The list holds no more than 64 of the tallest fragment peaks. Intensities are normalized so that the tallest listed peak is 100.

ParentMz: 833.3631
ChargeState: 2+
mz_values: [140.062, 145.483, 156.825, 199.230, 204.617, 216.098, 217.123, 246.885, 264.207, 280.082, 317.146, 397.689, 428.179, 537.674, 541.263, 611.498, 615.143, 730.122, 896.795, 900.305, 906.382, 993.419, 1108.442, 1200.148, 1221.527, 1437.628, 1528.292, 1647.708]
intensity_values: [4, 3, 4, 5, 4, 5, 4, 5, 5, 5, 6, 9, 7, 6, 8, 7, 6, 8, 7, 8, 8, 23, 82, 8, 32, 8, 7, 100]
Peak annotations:
- 906.382: y7
- 993.419: y8
- 1108.442: y9
- 1221.527: y10
- 317.146: b3
- 428.179: b4-NH3
- 541.263: b5-NH3
- 216.098: SQ internal
Best match: QTSQLDSDQETEER (high)
Modified residues: none
Formula: C64H104N20O32
Theoretical neutral mass: 1664.7126 Da
Mass error: -0.5 ppm
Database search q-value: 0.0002
Observed mass: 1664.712 Da

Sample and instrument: In terms of species, the sample is from Mus musculus. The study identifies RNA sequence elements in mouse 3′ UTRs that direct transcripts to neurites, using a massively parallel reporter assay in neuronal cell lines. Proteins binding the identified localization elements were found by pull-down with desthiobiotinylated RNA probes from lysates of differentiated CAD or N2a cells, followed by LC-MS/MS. Desthiobiotinylated in vitro transcribed RNA probes on streptavidin beads incubated with differentiated CAD or N2a cell lysate; eluates TCA-precipitated, microwave-assisted trypsin digestion; nanoAcquity UPLC with Q Exactive, HCD; MaxQuant label-free. Sample details: material: RNA pull-down eluate from differentiated neuronal cell lysate; extract: desthiobiotinylated RNA affinity purification. Enzyme: trypsin. The instrument was Q Exactive HF. Multiply charged fragments may be listed at their singly charged m/z, since the data were charge-deconvoluted.